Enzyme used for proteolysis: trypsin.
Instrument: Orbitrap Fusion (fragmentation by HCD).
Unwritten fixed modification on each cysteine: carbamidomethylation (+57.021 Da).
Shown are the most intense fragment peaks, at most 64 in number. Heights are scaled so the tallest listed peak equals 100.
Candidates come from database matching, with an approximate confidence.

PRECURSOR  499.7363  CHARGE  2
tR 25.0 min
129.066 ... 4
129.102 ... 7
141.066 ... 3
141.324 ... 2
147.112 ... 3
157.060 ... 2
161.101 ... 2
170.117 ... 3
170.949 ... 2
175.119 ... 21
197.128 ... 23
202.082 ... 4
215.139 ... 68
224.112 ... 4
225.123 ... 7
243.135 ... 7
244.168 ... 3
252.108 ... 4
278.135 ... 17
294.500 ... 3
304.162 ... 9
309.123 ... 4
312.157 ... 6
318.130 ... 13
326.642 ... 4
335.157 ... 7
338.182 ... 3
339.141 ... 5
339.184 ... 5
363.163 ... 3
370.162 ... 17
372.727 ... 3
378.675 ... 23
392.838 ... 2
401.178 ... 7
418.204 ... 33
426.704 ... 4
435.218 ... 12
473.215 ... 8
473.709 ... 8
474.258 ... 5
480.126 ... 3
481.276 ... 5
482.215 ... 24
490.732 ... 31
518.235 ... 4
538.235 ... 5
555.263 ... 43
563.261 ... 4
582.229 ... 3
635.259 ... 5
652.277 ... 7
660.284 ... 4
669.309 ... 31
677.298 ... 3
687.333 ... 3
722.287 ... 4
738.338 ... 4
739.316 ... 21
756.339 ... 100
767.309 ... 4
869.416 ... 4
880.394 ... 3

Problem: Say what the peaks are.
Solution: 175.119: y1, 202.082: int. SN, 215.139: a2, 225.123: b2-H2O, 243.135: b2, 252.108: int. NH, 278.135: y4(2+), 304.162: y2, 312.157: b3-H2O, 326.642: y5-NH3(2+), 335.157: y5(2+), 339.141: int. SNH, 370.162: y6-NH3(2+), 378.675: y6(2+), 401.178: y3-NH3, 418.204: y3, 426.704: y7-NH3(2+), 435.218: y7(2+), 490.732: prec-H2O(2+), 538.235: y4-NH3, 555.263: y4, 563.261: b5-H2O, 652.277: y5-NH3, 669.309: y5, 677.298: b6-H2O, 738.338: y6-H2O, 739.316: y6-NH3, 756.339: y6, 869.416: y7

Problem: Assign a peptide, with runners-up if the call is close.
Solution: ELSNHNER, 99%